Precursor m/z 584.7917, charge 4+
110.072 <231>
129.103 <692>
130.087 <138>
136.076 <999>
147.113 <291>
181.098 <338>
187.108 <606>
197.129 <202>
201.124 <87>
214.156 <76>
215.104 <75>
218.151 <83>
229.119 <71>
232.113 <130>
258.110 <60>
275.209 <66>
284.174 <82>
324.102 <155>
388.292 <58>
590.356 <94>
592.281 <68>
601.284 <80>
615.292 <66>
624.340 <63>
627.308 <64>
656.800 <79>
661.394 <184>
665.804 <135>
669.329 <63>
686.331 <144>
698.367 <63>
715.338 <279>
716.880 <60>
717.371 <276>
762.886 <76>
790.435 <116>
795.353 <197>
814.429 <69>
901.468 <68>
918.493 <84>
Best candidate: QLNQTTGKAEEAM[Oxidation]QEASDLKK
How sure: 0.90
Modifications: oxidation on M13
Calculated monoisotopic mass: 2335.1326 Da
Precursor error: +2.2 ppm
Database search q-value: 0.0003
From protein: Isoform 3 of Dystonin (DST, Q03001-3)
Position in protein: 1444-1464
Organism: Homo sapiens
Precursor neutral mass: 2335.138 Da
Fragment ions: 147.113 (y1), 275.209 (y2), 388.292 (y3), 590.356 (y5), 661.394 (y6), 790.435 (y7), 918.493 (y8), 129.103 (y1-H2O), 130.087 (y1-NH3), 901.468 (y8-NH3), 669.329 (b6-NH3), 592.281 (b11-NH3^2+), 627.308 (b12-H2O^2+), 214.156 (a2)

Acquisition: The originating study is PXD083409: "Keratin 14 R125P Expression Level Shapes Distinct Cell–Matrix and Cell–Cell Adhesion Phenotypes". Biological source: Homo sapiens. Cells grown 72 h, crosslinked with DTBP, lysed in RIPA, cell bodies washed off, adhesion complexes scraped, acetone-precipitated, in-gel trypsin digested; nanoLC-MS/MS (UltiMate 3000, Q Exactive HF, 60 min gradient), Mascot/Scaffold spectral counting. Conditions of this sample: material: integrin adhesion complexes from keratinocytes; time: 72 h culture; extract: DTBP-crosslinked integrin adhesion complex isolation, in-gel trypsin digestion. Cleaved with trypsin. Data were collected on Q Exactive HF.